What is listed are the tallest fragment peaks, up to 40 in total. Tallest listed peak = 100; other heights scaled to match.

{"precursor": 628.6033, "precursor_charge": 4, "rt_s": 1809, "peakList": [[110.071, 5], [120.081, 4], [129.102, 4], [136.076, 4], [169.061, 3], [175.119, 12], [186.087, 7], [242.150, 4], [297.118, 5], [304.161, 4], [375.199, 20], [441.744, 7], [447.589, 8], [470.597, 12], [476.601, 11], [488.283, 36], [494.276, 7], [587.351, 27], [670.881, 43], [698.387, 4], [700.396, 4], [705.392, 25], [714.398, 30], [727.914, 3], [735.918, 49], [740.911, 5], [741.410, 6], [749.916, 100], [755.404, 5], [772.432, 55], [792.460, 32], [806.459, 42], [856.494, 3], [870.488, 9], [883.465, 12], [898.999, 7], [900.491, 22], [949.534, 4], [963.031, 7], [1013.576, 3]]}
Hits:
#1 HLGRVAVRPAPADSALQGQVLAER: highly likely
Modified residues: none; Chemical formula: C108H183N37O32; Calculated mass: 2510.3830 Da; Explained intensity: 79%; Cleavages seen: 11 of 23
Fragment assignments: 175.119 y1; 304.161 y2; 375.199 y3; 488.283 y4; 587.351 y5; 772.432 y7; 900.491 y8; 1013.576 y9; 670.881 b13++; 447.589 b13+++; 714.398 b14++; 476.601 b14+++; 749.916 b15++; 806.459 b16++; 870.488 b17++; 898.999 b18++; 963.031 b19++; 698.387 y6-NH3; 755.404 y7-NH3; 883.465 y8-NH3; 441.744 y8-H2O++; 705.392 b14-H2O++; 740.911 b15-H2O++; 186.087 internal-QG; 242.150 internal-LQ; 110.071 immonium H; 741.410 b15-H2O++ M+1

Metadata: Experimental condition: run type: standard. Fragmentation used: HCD. Material: synthetic peptides.